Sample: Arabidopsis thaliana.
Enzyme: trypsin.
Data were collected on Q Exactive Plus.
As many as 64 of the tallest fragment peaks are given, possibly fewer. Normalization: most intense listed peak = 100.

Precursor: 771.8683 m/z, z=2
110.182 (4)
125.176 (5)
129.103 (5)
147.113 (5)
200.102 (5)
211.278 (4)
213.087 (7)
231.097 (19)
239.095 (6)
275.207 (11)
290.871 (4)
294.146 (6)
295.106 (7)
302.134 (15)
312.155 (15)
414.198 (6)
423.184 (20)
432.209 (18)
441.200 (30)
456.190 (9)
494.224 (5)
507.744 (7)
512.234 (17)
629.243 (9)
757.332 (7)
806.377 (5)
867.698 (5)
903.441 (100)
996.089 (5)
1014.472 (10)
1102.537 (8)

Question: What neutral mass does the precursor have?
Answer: First m/z − 1.00728, then × 2: 1541.722 Da.

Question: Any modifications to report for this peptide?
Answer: Yes. To report: cyclisation to pyroglutamate on the N-terminus.

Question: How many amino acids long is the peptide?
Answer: The peptide has 14 residues.

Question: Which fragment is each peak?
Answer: 147.113: y1, 275.207: y2, 903.441: y8, 1102.537: y10, 312.155: b3, 441.200: b4, 512.234: b5, 129.103: y1-H2O, 1014.472: y9-NH3, 507.744: y9-NH3(2+), 294.146: b3-H2O, 423.184: b4-H2O, 494.224: b5-H2O, 200.102: internal-AQ, 213.087: internal-TE-H2O, 231.097: internal-TE, 302.134: internal-TEA, 629.243: internal-PTDEAD

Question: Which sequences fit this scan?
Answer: [-17.0265]-QVTEAQPTDEADKK - very high

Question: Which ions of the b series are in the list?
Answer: b3, b4 and b5.

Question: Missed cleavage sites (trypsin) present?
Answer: Missed cleavage count: 1; located after K13.